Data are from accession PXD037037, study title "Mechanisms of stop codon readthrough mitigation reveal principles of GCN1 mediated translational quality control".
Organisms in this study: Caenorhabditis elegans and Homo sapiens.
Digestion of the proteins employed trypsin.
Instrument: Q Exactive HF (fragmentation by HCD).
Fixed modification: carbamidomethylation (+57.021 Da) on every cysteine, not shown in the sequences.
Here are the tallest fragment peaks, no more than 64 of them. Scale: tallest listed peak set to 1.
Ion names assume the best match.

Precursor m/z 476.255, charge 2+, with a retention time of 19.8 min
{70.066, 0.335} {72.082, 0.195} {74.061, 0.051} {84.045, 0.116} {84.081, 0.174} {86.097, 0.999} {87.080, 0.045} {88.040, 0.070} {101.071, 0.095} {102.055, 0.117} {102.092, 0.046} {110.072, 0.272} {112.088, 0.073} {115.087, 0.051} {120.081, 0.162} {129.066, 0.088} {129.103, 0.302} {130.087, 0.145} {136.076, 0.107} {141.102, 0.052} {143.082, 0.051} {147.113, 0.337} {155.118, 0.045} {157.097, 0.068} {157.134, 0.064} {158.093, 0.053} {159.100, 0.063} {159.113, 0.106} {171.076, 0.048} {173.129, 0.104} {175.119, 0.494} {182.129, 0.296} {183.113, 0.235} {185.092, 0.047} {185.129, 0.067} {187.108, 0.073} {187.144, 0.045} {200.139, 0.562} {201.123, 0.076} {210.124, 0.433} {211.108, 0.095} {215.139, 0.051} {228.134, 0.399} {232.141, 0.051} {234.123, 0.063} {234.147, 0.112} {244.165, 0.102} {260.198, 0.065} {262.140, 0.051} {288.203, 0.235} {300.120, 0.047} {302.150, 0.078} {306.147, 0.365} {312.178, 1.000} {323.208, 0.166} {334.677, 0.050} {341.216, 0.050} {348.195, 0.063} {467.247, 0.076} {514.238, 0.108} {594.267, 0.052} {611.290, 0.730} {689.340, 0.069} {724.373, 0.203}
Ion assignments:
70.066 → imm(P)
72.082 → imm(V)
84.045 → imm(Q-NH3)
86.097 → imm(L/I)
88.040 → imm(D)
101.071 → a1
110.072 → imm(H)
112.088 → imm(R-NH3)
157.097 → int(PS-CO)
158.093 → y1-NH3
175.119 → y1
185.092 → int(PS)
200.139 → a2
210.124 → b2-H2O
211.108 → b2-NH3
228.134 → b2
300.120 → int(PSD)
306.147 → y5^2
312.178 → y2
323.208 → b3-H2O
341.216 → b3
467.247 → precursor-H2O^2
514.238 → y4
594.267 → y5-NH3
611.290 → y5
724.373 → y6
Peptide matches:
1) QVIPSDHR [0.95]
Mods: none
Share of listed intensity explained: 64%
Source protein: Multifunctional fusion protein (alh-6, G5EC31)
Organism: Caenorhabditis elegans